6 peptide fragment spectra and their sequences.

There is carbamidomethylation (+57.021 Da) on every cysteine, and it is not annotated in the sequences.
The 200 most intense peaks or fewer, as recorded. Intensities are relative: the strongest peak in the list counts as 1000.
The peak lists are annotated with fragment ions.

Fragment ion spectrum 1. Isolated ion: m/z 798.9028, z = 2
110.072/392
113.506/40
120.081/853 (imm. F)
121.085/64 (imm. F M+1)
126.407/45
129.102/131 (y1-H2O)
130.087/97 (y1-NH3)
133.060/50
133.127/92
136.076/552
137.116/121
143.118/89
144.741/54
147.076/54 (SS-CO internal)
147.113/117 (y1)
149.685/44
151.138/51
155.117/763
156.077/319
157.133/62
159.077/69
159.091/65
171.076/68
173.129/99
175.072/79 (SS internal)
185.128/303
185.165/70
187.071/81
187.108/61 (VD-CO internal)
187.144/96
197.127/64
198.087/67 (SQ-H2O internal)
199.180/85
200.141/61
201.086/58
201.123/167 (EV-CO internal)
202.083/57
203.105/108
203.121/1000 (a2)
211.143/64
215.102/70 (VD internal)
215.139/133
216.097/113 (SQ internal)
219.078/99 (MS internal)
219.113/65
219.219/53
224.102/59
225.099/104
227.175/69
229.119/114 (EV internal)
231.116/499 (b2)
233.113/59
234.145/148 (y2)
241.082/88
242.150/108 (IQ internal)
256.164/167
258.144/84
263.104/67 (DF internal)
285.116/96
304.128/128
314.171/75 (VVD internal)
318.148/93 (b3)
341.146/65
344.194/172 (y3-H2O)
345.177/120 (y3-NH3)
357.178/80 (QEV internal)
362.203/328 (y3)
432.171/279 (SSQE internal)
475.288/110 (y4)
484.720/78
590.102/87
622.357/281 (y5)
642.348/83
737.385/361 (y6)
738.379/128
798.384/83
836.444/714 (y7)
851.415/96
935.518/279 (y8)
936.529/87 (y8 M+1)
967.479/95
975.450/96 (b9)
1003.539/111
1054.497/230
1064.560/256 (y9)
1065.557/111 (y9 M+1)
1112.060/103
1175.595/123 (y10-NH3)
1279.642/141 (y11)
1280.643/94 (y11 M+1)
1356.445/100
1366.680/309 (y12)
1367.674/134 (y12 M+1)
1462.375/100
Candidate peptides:
  VMSSQEVVDFIQSK | 0.99
PTMs: none; Formula: C69H113N17O24S; Organism: Homo sapiens

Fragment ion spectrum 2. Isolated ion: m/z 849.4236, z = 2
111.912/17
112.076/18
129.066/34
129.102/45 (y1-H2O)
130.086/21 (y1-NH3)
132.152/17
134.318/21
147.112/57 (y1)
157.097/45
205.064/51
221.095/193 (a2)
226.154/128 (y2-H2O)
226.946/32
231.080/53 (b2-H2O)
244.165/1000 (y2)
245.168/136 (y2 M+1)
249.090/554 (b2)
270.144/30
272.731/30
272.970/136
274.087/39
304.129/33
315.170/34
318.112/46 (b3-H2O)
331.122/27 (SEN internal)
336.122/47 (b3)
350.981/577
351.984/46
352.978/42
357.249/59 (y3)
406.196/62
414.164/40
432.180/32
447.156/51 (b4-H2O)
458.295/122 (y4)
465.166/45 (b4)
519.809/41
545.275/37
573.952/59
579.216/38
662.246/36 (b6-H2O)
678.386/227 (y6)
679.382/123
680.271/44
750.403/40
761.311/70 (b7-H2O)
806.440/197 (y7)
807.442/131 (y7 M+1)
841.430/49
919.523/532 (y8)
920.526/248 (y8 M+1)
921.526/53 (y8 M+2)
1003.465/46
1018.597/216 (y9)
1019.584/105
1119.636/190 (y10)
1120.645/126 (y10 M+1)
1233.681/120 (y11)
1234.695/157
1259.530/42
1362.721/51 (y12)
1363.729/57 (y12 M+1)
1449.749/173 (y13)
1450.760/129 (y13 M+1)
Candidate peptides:
  M(+15.99)TSENTVLQGYTIPK | 0.99
PTMs: oxidation on M1; Formula: C73H120N18O26S; Organism: Homo sapiens

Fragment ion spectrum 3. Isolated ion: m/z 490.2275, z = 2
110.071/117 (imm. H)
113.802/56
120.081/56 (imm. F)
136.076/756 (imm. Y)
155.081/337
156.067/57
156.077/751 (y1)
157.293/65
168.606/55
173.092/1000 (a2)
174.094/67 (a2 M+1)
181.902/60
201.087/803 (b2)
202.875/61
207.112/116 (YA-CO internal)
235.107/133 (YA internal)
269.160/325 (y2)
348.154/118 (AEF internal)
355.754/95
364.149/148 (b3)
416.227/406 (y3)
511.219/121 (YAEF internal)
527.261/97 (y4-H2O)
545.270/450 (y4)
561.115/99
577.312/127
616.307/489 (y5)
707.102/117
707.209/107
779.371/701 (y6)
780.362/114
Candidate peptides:
  AEYAEFLH | 0.99
PTMs: none; Formula: C46H62N10O14; Organism: Homo sapiens

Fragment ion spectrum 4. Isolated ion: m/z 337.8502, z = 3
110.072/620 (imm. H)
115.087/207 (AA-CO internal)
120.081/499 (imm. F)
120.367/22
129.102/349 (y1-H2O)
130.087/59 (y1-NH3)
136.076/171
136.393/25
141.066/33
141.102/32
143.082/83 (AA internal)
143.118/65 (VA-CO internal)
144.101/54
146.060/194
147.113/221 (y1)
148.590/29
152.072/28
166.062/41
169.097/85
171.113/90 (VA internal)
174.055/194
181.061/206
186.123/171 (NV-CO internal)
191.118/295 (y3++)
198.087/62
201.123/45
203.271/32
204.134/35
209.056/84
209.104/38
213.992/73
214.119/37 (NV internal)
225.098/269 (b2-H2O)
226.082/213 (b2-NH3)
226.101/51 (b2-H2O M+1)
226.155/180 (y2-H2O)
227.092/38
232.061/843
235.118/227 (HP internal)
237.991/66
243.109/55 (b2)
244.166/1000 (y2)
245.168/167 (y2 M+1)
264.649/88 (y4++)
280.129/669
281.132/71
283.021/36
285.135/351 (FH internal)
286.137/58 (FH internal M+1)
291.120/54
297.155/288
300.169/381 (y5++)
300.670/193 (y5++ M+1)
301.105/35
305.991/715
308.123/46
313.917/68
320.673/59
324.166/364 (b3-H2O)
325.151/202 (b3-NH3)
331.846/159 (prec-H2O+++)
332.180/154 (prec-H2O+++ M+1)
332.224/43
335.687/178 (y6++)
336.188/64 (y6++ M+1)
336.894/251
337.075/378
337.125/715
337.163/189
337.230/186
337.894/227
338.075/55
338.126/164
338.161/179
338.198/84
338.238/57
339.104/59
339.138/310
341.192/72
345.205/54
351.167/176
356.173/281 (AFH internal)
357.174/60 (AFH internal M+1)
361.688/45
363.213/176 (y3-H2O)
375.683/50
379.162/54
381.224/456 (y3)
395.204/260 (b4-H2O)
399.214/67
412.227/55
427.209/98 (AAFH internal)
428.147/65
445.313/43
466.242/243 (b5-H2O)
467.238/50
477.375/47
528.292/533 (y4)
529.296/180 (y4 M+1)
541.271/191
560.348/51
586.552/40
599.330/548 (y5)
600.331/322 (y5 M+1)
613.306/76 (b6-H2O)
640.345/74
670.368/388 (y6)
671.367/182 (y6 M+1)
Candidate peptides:
  QNVAAFHPK | 0.99
PTMs: none; Formula: C46H70N14O12; Organism: Homo sapiens

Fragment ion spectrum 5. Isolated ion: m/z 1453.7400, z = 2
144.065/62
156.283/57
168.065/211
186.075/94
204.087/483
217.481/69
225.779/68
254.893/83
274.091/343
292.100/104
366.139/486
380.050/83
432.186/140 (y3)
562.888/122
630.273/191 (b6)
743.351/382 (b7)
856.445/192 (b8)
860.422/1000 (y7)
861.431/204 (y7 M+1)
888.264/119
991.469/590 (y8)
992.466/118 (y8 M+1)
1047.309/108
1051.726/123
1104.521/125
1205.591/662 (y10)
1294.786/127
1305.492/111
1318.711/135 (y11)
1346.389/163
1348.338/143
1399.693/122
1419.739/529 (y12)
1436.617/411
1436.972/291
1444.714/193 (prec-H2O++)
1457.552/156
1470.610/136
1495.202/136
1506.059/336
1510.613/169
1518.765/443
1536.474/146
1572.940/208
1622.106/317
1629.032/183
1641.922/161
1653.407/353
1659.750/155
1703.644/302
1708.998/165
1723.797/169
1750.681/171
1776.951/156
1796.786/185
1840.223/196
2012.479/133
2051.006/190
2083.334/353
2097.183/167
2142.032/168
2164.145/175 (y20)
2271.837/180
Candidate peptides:
  DSQIADILSTSGTVVTITIMPAFIFEH | 0.90
PTMs: none; Formula: C131H208N30O42S; Organism: Homo sapiens

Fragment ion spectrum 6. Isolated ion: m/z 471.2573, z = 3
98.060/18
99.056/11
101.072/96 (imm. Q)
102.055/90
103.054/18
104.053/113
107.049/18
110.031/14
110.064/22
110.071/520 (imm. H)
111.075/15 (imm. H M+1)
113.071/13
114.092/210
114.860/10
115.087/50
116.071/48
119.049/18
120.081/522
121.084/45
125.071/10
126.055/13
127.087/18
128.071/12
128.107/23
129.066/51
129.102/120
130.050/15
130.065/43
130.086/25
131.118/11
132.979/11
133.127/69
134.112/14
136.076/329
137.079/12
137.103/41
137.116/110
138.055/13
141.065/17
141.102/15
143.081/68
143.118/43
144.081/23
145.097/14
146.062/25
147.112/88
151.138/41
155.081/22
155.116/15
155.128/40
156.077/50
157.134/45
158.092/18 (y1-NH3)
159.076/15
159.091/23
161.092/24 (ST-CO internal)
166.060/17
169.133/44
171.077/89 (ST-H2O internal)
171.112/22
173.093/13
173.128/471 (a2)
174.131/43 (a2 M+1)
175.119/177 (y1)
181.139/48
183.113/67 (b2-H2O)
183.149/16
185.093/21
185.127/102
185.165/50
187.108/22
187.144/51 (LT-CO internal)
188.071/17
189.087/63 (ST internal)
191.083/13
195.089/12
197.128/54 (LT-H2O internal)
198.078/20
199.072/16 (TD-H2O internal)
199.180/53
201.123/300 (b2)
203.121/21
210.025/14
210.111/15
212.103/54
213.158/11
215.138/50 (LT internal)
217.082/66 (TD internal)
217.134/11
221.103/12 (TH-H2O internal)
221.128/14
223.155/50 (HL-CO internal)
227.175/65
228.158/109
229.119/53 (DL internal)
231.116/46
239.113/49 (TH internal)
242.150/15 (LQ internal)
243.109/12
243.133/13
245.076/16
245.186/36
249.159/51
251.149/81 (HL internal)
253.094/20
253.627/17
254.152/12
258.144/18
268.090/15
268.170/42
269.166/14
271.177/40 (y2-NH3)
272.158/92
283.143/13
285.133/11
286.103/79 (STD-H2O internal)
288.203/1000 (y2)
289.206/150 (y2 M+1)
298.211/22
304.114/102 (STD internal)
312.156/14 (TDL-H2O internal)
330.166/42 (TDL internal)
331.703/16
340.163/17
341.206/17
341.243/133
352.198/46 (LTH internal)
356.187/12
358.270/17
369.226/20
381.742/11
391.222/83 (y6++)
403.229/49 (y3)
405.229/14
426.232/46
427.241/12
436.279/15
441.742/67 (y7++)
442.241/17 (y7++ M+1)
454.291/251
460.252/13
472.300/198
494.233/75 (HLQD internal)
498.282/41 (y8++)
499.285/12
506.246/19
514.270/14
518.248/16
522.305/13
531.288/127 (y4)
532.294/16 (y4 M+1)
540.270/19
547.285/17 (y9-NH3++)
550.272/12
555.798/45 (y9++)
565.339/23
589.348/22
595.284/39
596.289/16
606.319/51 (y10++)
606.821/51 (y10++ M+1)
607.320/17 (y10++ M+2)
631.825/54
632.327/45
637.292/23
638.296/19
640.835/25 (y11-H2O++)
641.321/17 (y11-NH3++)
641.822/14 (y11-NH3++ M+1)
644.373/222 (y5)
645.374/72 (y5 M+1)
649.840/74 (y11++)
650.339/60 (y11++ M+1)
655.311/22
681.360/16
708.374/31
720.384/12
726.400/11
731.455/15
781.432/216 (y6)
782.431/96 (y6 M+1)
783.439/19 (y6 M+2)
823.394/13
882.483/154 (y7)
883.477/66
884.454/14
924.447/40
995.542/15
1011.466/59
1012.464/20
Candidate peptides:
  ISTDLTHLQDLR | 0.99
PTMs: none; Formula: C60H102N18O21; Organism: Homo sapiens

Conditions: The sample was taken from Homo sapiens. Ion dissociation was performed by HCD.